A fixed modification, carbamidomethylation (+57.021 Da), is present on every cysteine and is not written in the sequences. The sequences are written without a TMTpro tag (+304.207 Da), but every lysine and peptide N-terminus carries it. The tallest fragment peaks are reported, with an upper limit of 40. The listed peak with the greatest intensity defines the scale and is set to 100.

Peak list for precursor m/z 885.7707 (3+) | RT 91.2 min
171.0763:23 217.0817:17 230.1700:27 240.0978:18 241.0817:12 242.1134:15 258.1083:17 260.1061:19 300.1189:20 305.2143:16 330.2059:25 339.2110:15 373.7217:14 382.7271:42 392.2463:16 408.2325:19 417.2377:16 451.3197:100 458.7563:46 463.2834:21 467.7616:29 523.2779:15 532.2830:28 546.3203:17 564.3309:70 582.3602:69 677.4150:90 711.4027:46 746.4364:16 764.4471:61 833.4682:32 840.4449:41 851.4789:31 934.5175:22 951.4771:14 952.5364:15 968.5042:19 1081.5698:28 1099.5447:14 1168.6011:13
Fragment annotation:
y1 +K	451.3197
y2 +M	582.3602
y3 +E	711.4027
y4 +E	840.4449
y5 +Q	968.5042
y6 +M	1099.5447
b1 +S	392.2463
b2 +A	463.2834
b3 +T	564.3309
b4 +L	677.4150
b5 +S	764.4471
b6 +S	851.4789
b8 +TE	1081.5698
b9 +S	1168.6011
y5-NH3	951.4771
b3-H2O	546.3203
b5-H2O	746.4364
b6-H2O	833.4682
b7-H2O	934.5175
ES internal	217.0817
QE-H2O internal	240.0978
QE internal	258.1083
MQ internal	260.1061
tag ion	305.2143
Top hit: SATLSSTESTASEMQEEMK (confidence 99%)
PTMs: only the fixed ones
Formula: C96[13C]14H185N23[15N]4O43S2
Cleavages seen: 14 of 18
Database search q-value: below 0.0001
Source protein: A-kinase anchor protein 12 (AKAP12, Q02952)
Species: Homo sapiens

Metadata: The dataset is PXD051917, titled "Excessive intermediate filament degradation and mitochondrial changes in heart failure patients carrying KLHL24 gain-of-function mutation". Organism(s): Homo sapiens. Digest: trypsin. For these measurements the instrument was Orbitrap Exploris 480 and fragmentation was done by HCD.